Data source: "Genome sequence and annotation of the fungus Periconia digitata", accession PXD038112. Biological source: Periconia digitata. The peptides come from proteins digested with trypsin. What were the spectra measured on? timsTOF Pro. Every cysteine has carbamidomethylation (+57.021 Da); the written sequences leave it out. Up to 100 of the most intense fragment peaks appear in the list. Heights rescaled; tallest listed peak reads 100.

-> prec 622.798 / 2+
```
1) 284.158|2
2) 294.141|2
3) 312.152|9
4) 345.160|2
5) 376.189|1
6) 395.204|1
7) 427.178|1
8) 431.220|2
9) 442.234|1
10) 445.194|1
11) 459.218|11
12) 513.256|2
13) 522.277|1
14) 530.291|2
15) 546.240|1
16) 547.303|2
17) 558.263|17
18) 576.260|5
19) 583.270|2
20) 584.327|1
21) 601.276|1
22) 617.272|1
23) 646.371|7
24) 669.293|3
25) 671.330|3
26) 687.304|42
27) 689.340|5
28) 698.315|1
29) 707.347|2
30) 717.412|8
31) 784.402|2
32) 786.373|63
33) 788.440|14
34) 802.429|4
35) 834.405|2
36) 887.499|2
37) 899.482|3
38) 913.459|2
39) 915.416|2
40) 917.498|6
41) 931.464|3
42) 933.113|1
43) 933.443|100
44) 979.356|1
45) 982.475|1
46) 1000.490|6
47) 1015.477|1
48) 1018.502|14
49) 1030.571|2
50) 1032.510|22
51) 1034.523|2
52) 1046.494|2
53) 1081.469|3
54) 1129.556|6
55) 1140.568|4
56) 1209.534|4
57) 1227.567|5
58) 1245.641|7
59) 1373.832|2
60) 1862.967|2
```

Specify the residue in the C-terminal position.
Arginine, symbol R.

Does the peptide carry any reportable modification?
No, nothing to report.

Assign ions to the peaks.
933.443 = y7; 786.373 = y6; 687.304 = y5; 1032.510 = y8; 558.263 = y4; 459.218 = b4; 312.152 = b3; 1129.556 = y9; 669.293 = y5-H2O; 294.141 = b3-H2O; 284.158 = a3; 915.416 = y7-H2O; 395.204 = y3; 1015.477 = y8-NH3

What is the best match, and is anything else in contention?
DPVFVEYYGR (prob. 0.99)

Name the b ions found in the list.
b3 and b4.